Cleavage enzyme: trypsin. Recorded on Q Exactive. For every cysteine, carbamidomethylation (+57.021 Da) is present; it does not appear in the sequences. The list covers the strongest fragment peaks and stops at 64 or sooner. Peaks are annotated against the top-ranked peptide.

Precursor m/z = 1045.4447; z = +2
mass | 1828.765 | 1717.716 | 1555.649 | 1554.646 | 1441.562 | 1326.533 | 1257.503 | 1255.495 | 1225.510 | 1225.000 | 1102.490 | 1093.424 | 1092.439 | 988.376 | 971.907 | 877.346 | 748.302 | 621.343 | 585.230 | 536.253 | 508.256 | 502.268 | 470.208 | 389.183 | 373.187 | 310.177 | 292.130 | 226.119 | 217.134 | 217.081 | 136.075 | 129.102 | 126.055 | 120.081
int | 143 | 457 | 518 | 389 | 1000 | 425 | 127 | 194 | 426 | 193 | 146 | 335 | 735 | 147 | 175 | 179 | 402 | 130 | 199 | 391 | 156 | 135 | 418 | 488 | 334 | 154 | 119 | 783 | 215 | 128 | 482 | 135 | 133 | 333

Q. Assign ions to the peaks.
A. 310.177 [y2] | 470.208 [y3] | 585.230 [y4] | 748.302 [y5] | 877.346 [y6] | 1092.439 [y8] | 1255.495 [y9] | 1326.533 [y10] | 1441.562 [y11] | 1554.646 [y12] | 1717.716 [y13] | 971.907 [y15++] | 373.187 [b3] | 536.253 [b4] | 129.102 [y1-H2O] | 988.376 [y7-NH3] | 1828.765 [y14-NH3] | 217.134 [a2] | 508.256 [a4] | 226.119 [int. PQ] | 292.130 [int. QY] | 389.183 [int. PQY] | 502.268 [int. PQYI] | 120.081 [F immonium] | 136.075 [Y immonium] | 1555.649 [y12 M+1]

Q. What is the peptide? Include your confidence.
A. FPQYIDAYSQEYDCYK
Probability correct: 99%